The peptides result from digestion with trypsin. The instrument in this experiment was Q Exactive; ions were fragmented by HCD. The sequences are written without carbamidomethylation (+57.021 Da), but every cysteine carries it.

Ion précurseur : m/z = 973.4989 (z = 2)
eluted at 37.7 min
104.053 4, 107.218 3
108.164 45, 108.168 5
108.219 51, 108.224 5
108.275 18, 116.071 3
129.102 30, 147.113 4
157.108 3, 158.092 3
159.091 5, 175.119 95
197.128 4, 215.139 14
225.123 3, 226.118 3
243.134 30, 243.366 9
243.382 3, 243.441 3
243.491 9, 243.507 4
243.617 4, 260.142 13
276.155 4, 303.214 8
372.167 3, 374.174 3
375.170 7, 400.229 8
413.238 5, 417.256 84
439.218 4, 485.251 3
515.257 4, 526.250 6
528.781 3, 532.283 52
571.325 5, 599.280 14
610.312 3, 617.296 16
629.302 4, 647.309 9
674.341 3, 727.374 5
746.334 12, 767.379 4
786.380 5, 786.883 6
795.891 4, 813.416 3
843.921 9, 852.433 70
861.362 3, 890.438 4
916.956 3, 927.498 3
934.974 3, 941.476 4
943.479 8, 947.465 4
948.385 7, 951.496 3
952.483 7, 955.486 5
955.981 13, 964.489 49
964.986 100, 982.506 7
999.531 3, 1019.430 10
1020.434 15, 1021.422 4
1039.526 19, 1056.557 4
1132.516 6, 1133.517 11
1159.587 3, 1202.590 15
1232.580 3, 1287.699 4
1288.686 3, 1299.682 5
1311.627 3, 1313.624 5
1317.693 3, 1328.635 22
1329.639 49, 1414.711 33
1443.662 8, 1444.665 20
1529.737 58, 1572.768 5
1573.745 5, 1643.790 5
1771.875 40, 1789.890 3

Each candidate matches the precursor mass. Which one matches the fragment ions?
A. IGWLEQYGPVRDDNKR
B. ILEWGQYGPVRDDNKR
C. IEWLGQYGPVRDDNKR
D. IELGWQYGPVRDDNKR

Option: D; peptide: IELGWQYGPVRDDNKR.

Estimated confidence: 0.99
Fragment ions: 157.108 = y1-H2O; 158.092 = y1-NH3; 159.091 = imm(W); 175.119 = y1; 197.128 = PV internal; 215.139 = a2; 225.123 = b2-H2O; 243.134 = b2; 303.214 = y2; 372.167 = GWQ internal; 400.229 = y3-NH3; 413.238 = b4; 417.256 = y3; 485.251 = LGWQ internal; 515.257 = y4-NH3; 528.781 = y9++; 532.283 = y4; 610.312 = y10++; 629.302 = y5-H2O; 647.309 = y5; 674.341 = y11++; 727.374 = b6; 767.379 = y12++; 786.380 = y6-NH3; 786.883 = y13-H2O++; 795.891 = y13++; 843.921 = y14-NH3++; 852.433 = y14++; 890.438 = b7; 916.956 = y15++; 947.465 = b8; 964.489 = parent-H2O++; 964.986 = parent-NH3++; 982.506 = y8-NH3; 999.531 = y8; 1039.526 = y9-NH3; 1056.557 = y9; 1202.590 = y10-NH3; 1299.682 = b11; 1414.711 = b12; 1529.737 = b13; 1572.768 = y13-H2O; 1573.745 = y13-NH3; 1643.790 = b14; 1771.875 = b15